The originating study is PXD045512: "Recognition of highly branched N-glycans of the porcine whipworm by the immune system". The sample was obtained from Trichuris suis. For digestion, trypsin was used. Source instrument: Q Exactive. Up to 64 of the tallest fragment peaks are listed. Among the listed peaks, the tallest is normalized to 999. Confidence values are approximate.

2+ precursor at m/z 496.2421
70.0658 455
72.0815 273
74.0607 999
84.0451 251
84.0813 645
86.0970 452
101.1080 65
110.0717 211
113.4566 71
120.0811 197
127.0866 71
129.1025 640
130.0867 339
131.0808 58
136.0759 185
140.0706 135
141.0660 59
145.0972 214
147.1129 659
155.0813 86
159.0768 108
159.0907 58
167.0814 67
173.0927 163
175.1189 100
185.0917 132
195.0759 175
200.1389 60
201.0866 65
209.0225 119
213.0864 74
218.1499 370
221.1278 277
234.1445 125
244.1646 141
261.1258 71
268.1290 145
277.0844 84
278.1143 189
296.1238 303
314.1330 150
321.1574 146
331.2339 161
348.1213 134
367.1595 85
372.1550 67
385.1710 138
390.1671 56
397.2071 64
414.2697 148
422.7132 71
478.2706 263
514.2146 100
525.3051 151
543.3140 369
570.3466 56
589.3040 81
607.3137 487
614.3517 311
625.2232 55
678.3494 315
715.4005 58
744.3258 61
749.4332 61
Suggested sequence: (pyro)-QTTAEM(ox)LAK
P(correct): 99%
Modified residues: cyclisation to pyroglutamate on the N-terminus and oxidation on M6
Elemental formula: C41H70N10O16S
Calculated mass: 990.4692 Da
Precursor error: +0.5 ppm
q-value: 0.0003
Protein: Acetyl-CoA C-acetyltransferase (M513_10372, A0A085NEL3)
Taxon: Trichuris suis
Neutral mass: 990.470 Da
Fragment assignments: 74.0607 [immonium T], 84.0451 [a1+], 84.0813 [immonium K-NH3], 86.0970 [immonium L/I], 101.1080 [immonium K], 129.1025 [y1-H2O+], 130.0867 [y1-NH3+], 147.1129 [y1+], 185.0917 [a2+], 195.0759 [b2-H2O+], 200.1389 [y2-H2O+], 213.0864 [b2+], 218.1499 [y2+], 296.1238 [b3-H2O+], 314.1330 [b3+], 331.2339 [y3+], 348.1213 [AEM(ox) internal], 367.1595 [b4-H2O+], 385.1710 [b4+], 390.1671 [EM(ox)L internal], 414.2697 [y4-CH4SO+], 478.2706 [y4+], 514.2146 [b5+], 543.3140 [y5-CH4SO+], 589.3040 [y5-H2O+], 607.3137 [y5+], 614.3517 [y6-CH4SO+], 678.3494 [y6+], 715.4005 [y7-CH4SO+]